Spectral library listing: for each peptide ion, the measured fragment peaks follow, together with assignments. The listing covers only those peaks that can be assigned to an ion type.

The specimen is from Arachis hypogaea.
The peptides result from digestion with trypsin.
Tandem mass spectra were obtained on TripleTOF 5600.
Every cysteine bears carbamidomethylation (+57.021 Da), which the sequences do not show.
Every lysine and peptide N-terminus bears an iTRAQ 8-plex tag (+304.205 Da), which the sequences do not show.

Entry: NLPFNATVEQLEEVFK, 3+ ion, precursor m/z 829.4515
<pre>
532.335, 1000 b2
1044.571, 702 b7-H2O
598.381, 662 y2
451.314, 604 y1
419.251, 433 b1
961.529, 353 b6
1161.639, 342 b8
1062.581, 283 b7
826.495, 267 y4
</pre>
Posterior probability: 0.99

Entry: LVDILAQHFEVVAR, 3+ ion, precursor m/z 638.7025
<pre>
632.385, 1000 b3
418.294, 472 b1
745.463, 248 b4
444.293, 160 y4
175.120, 128 y1
1056.565, 122 y9
517.364, 122 b2
573.339, 117 y5
328.194, 117 y3-NH3
376.187, 95 internal FEV
857.465, 90 y7
257.141, 87 internal HF-CO
305.214, 76 cleaved tag
285.133, 76 internal HF
414.178, 73 internal HFE
1169.637, 69 y10
</pre>
Posterior probability: 0.99

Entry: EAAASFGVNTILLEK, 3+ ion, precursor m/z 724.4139
<pre>
451.318, 1000 y1
580.355, 709 y2
1234.635, 707 b10-H2O
938.491, 612 b7
647.369, 548 b4
1252.652, 522 b10
806.534, 447 y4
1037.576, 395 b8
734.393, 325 b5
863.463, 300 b6-H2O
693.448, 298 y3
434.261, 229 b1
505.290, 219 b2
576.332, 205 b3
305.216, 203 cleaved tag
</pre>
Posterior probability: 0.99

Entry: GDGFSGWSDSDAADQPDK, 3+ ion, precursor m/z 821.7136
<pre>
663.402, 1000 y3
159.094, 703 W immonium
825.399, 635 b6
477.251, 474 b2
1011.468, 430 b7
566.332, 286 y2
534.278, 272 b3
768.370, 272 b5
1213.561, 243 b9
1486.640, 231 b12
362.232, 215 b1
1080.514, 202 b8-H2O
451.311, 187 y1
774.412, 185 y4-NH3
332.202, 176 y3²⁺
807.388, 173 b6-H2O
305.210, 172 cleaved tag
681.362, 158 b4
</pre>
Posterior probability: 0.99